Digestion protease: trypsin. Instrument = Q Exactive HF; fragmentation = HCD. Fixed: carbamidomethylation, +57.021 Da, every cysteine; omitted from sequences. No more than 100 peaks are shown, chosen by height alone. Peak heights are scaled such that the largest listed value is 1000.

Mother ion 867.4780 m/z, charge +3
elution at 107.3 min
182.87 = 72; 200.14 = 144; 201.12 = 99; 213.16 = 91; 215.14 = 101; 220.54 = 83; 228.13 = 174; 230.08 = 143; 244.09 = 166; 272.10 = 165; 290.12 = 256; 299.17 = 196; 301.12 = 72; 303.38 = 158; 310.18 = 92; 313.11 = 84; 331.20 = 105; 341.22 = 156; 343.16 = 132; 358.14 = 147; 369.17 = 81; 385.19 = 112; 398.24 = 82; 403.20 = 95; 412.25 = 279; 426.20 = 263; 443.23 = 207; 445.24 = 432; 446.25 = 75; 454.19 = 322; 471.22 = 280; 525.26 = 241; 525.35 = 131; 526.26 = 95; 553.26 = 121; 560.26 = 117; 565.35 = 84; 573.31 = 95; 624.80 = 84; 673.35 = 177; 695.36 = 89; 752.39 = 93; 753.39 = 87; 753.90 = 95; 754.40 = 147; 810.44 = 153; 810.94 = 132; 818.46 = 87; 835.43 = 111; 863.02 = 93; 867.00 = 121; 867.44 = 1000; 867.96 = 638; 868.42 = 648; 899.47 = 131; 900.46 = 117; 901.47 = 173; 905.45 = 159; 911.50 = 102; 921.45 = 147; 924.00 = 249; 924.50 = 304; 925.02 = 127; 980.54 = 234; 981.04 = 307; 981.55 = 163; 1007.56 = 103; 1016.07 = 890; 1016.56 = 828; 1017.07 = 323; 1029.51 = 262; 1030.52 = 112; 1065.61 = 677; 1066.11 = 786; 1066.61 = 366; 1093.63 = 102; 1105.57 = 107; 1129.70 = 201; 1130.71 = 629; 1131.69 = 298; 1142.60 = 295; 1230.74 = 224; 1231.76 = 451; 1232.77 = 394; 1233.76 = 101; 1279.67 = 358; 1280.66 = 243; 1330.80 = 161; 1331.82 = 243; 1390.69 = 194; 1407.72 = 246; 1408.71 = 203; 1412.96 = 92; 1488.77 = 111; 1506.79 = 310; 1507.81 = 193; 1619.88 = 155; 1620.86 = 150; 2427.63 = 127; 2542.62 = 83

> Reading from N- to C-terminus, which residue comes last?
Lysine, symbol K.

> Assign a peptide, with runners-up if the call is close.
GADNLVAINLIVQHIQDILN(+0.98)GGPSK
Probability: 99%
Other possibilities: none

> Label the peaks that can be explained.
y_3 (331.20); y_5 (445.24); y_6 (560.26); y_7 (673.35); y_9 (901.47); y_10 (1029.51); y_11 (1142.60); y_12 (1279.67); y_13 (1407.72); y_14 (1506.79); y_14++ (753.90); y_15 (1619.88); y_15++ (810.44); y_17++ (924.00); y_18++ (980.54); y_19++ (1016.07); y_20++ (1065.61); b_3 (244.09); b_4 (358.14); b_5 (471.22); b_8 (754.40); y_13-NH3 (1390.69); y_13-H2O++ (695.36); y_14-H2O (1488.77); y_19-NH3++ (1007.56); b_5-NH3 (454.19); b_6-NH3 (553.26); b_17-NH3++ (899.47); a_5 (443.23); NL-CO internal (200.14); LV internal (213.16); NL internal (228.13); DN internal (230.08); AIN internal (299.17); ADN internal (301.12); INL internal (341.22); DNL internal (343.16); NLVA internal (398.24); AINL internal (412.25); y_5 isotope (446.25); y_15++ isotope (810.94); y_17++ isotope (924.50); y_18++ isotope (981.04); y_18++ 2nd isotope (981.55); y_19++ isotope (1016.56); y_19++ 2nd isotope (1017.07); y_10 isotope (1030.52); y_20++ isotope (1066.11); y_20++ 2nd isotope (1066.61); y_13 isotope (1408.71); y_14 isotope (1507.81)

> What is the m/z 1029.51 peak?
What appears at m/z 1029.51 is y_10, namely the last 10 residues (QDILNGGPSK), charge 1+.